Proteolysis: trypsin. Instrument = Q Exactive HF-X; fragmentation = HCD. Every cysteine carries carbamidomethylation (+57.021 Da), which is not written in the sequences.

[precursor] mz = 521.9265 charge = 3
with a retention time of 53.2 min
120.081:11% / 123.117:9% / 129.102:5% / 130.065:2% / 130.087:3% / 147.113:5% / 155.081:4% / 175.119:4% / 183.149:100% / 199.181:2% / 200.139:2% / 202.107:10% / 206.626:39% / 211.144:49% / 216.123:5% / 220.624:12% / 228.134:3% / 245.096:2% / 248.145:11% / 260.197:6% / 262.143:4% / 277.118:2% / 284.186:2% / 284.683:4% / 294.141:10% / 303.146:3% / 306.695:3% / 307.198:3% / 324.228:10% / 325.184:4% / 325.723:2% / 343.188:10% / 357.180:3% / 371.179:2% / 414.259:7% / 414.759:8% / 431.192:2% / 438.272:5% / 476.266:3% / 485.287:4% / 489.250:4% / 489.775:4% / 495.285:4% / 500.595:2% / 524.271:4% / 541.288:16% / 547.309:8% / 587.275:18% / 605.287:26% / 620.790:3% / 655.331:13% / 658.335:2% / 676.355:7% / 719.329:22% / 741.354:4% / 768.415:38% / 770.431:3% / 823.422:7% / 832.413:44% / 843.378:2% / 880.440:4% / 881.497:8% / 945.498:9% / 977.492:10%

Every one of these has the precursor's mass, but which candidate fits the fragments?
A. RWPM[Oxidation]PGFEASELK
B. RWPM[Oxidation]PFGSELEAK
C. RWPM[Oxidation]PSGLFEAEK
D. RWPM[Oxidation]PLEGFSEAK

A (RWPM[Oxidation]PGFEASELK). In terms of matched b and y ions, the counts are 15 for A, 9 for B, 8 for C and 8 for D.

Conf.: confident, 99%
Fragment ions:
ion	m/z
immonium F	120.081
y1-H2O	129.102
y1-NH3	130.087
y1	147.113
b3^2+	220.624
y2	260.197
b4^2+	294.141
b2	343.188
b6^2+	371.179
y4	476.266
y9^2+	489.250
parent-CH4SO^3+	500.595
y5	547.309
b4	587.275
y6-H2O	658.335
y6	676.355
b6	741.354
y7	823.422
y8	880.440
y9	977.492